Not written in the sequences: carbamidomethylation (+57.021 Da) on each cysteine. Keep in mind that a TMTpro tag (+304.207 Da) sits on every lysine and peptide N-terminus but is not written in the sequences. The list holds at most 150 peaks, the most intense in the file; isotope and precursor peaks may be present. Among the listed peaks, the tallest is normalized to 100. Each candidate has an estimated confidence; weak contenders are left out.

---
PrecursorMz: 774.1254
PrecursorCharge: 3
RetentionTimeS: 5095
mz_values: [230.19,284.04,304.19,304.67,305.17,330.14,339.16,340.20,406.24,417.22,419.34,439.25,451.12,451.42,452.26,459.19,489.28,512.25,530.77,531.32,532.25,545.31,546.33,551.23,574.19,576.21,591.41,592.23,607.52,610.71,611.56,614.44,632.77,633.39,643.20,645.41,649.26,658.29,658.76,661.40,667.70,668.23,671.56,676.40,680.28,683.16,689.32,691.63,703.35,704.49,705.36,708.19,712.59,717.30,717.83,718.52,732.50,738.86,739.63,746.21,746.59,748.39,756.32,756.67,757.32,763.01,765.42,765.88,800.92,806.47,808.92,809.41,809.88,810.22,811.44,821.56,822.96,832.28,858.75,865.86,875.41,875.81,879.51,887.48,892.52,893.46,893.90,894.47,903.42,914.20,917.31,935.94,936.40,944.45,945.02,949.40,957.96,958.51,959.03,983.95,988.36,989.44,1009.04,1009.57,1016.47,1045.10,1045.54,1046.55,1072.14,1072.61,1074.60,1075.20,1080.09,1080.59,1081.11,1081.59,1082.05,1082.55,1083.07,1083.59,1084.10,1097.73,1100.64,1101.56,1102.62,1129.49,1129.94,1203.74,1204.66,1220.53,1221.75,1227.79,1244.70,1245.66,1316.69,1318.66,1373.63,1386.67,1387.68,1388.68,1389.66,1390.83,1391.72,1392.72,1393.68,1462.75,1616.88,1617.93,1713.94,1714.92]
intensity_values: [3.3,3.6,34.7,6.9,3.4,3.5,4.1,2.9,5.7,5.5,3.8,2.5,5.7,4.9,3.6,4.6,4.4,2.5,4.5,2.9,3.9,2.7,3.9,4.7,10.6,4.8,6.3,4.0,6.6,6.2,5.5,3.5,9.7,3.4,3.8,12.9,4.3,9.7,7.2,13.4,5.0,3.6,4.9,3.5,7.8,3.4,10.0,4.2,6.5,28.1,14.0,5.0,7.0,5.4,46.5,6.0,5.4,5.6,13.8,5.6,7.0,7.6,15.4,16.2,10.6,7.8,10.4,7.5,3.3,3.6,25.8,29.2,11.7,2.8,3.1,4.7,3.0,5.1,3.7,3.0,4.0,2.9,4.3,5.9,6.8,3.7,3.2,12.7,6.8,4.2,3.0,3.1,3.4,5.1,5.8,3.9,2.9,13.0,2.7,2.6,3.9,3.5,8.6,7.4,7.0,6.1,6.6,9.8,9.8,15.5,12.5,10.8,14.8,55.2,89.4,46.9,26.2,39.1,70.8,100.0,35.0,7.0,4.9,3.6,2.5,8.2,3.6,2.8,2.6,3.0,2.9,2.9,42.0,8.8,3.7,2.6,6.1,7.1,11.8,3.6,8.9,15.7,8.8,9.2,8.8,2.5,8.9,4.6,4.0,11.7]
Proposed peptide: TQGLPWINTLAVDRK
Chance of being right: 0.99
Modifications: only the fixed ones; Molecular formula: C93[13C]14H176N24[15N]4O28; Theoretical neutral mass: 2319.3560 Da; Precursor mass error: -0.7 ppm; Explained intensity: 14%; Measured neutral mass: 2319.354 Da; Stretches of unproven order: P5-I7, N8-L10, V12-D13
Assignments: 451.42 is y1+, 607.52 is y2+, 304.19 is y2++, 821.56 is y4+, 892.52 is y5+, 1616.88 is y11+, 809.41 is y11++, 894.47 is y13++, 958.51 is y14++, 406.24 is b1+, 591.41 is b3+, 704.49 is b4+, 1100.64 is b7+, 1713.94 is b13+, 574.19 is b3-NH3+, 658.29 is b9++ or y9-H2O++, 705.36 is b4+ 13C, 893.46 is y5+ 13C, 1101.56 is b7+ 13C, 1617.93 is y11+ 13C

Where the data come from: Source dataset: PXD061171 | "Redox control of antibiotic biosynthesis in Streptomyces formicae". Sample organism: Streptomyces formicae. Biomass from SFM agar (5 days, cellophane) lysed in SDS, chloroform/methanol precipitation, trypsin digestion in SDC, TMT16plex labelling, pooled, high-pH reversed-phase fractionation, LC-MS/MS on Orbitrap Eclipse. Sample details: material: whole-cell biomass; medium: SFM agar; time: 5 days growth. The sample was digested using trypsin. Run on Orbitrap Eclipse, fragmented with CID. MS2 resolution: low (0.5 m/z tolerance).